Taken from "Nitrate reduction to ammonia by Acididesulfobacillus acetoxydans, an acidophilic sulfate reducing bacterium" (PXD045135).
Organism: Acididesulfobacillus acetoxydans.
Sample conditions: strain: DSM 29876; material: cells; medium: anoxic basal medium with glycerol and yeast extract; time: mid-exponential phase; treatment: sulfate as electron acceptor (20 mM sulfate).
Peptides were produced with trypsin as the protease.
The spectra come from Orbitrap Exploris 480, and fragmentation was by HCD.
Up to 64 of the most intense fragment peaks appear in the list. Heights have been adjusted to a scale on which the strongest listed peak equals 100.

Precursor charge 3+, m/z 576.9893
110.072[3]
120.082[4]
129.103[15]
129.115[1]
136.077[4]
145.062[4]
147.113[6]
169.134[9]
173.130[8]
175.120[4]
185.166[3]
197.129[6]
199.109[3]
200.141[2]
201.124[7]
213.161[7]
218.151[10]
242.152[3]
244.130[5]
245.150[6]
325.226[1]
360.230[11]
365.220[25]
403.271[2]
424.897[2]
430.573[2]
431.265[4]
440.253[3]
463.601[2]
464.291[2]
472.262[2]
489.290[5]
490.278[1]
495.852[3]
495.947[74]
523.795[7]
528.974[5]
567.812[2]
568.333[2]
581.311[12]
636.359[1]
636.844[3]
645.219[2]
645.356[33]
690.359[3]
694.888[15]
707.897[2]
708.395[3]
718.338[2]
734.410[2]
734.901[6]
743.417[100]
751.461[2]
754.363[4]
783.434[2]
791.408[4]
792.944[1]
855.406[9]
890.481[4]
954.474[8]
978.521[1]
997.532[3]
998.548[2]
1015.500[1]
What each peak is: 175.120 = y1 +R, 489.290 = y4 +ASR, 245.150 = y4^2, 523.795 = y9^2, 581.311 = y10^2 +D, 645.356 = y11^2 +K, 694.888 = y12^2 +V, 743.417 = y13^2 +P, 495.947 = y13^3, 792.944 = y14^2 +V, 528.974 = y14^3, 145.062 = b2 +SG, 244.130 = b3 +V, 440.253 = b5 +PV, 472.262 = y4-NH3, 718.338 = y6-NH3, 636.359 = y11-H2O^2, 636.844 = y11-NH3^2, 734.410 = y13-H2O^2, 734.901 = y13-NH3^2, 169.134 = internal VP-CO, 185.166 = internal VL-CO, 197.129 = internal VP, 213.161 = internal VL, 325.226 = internal PVK, 129.115 = imm(R)
Call: SGVPVKDVLVMDASRR 99%
Modifications: none
Elemental formula: C73H129N23O23S
Mass error: +6.3 ppm
Share of listed intensity explained: 65%
Backbone bonds with an ion: 8 of 15
Taxon: Acididesulfobacillus acetoxydans
Residues the ladder does not order: S1-G2, V8-D12, A13-R15